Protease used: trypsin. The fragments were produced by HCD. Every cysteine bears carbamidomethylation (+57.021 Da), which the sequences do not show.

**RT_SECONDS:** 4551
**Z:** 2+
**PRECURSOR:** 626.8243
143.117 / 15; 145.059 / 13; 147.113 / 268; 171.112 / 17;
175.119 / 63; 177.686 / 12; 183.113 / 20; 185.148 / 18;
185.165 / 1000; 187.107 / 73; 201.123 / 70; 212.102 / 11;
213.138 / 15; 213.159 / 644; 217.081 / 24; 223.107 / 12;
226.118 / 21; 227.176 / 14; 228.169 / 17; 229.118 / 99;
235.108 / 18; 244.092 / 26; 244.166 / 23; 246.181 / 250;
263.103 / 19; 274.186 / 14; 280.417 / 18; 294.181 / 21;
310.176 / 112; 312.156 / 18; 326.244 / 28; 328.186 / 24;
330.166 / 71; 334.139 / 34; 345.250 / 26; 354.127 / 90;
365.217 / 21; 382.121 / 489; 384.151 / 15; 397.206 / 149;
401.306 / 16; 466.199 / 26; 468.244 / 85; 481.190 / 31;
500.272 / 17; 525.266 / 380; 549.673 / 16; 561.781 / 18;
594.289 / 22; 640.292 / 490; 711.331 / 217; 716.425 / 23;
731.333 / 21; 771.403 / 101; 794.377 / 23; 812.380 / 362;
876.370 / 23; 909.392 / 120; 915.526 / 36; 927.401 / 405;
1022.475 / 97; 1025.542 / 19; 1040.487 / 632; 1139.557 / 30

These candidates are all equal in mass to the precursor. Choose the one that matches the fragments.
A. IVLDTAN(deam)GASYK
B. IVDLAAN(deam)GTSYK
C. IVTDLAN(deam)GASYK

Candidate A, IVLDTAN(deam)GASYK. Matched b and y ions: 13 for A, 8 for B and 10 for C.

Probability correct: 99%
Annotation:
147.113: y1
185.165: a2
201.123: internal-LD-CO
213.159: b2
217.081: internal-DT
229.118: internal-LD
244.092: internal-AN(deam)G
310.176: y2
312.156: internal-LDT-H2O
326.244: b3
328.186: internal-VLD
330.166: internal-LDT
397.206: y3
468.244: y4
525.266: y5
640.292: y6
711.331: y7
812.380: y8
909.392: y9-H2O
927.401: y9
1022.475: y10-H2O
1040.487: y10
1139.557: y11